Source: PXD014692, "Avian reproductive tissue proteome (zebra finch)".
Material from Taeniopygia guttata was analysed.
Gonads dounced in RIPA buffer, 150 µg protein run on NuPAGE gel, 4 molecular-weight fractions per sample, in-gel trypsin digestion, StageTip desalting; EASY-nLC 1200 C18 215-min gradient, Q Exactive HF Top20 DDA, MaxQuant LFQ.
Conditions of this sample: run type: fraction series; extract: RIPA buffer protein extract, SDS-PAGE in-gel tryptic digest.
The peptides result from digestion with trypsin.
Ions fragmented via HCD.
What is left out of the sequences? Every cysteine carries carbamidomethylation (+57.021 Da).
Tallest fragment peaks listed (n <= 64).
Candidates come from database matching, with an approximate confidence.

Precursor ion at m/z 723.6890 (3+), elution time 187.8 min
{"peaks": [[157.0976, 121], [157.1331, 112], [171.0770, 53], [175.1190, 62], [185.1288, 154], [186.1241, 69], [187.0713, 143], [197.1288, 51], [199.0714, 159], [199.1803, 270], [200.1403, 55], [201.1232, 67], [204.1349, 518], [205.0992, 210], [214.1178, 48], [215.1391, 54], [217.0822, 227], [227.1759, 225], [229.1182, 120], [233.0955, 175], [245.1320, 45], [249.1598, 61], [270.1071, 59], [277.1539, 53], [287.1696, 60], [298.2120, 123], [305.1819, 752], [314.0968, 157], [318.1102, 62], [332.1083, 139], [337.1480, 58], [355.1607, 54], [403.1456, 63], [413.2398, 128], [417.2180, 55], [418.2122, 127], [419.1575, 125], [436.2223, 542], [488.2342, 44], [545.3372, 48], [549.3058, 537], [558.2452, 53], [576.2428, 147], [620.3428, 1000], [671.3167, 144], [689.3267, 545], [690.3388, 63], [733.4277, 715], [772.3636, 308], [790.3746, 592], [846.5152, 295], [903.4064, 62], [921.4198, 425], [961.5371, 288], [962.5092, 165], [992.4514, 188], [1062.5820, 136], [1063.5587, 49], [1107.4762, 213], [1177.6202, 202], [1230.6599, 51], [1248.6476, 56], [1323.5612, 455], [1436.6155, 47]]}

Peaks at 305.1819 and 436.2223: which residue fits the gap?
A residue mass of 131.0405, that of methionine (M), matches the observed gap of 131.0404.

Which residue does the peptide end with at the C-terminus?
K, lysine.

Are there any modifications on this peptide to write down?
No, there is none to report.

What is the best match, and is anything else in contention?
KADCTITMADTDLLALMTGK (almost certain)

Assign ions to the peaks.
int. LA-CO = 157.1331 | int. LA = 185.1288 | y2-H2O+ = 186.1241 | int. AD = 187.0713 | int. TI-H2O = 197.1288 | int. DT-H2O = 199.0714 | int. LL-CO = 199.1803 | b2+ = 200.1403 | int. DL-CO = 201.1232 | y2+ = 204.1349 | int. TM-CO = 205.0992 | int. TI = 215.1391 | int. DT = 217.0822 | int. LL = 227.1759 | int. DL = 229.1182 | int. TM = 233.0955 | int. LM = 245.1320 | a3+ = 287.1696 | int. LLA = 298.2120 | y3+ = 305.1819 | int. DTD-H2O = 314.0968 | int. MAD = 318.1102 | int. DTD = 332.1083 | int. ADTD = 403.1456 | int. DLLA = 413.2398 | int. ITMA = 417.2180 | y4-H2O+ = 418.2122 | int. TMAD = 419.1575 | y4+ = 436.2223 | y5+ = 549.3058 | b5+ = 576.2428 | y6+ = 620.3428 | b6-H2O+ = 671.3167 | b6+ = 689.3267 | y7+ = 733.4277 | b7-H2O+ = 772.3636 | b7+ = 790.3746 | y8+ = 846.5152 | b8-H2O+ = 903.4064 | b8+ = 921.4198 | y9+ = 961.5371 | b9+ = 992.4514 | y10+ = 1062.5820 | b10+ = 1107.4762 | y11+ = 1177.6202 | y12+ = 1248.6476 | b12+ = 1323.5612

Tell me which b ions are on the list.
b2, b5, b6, b7, b8, b9, b10 and b12.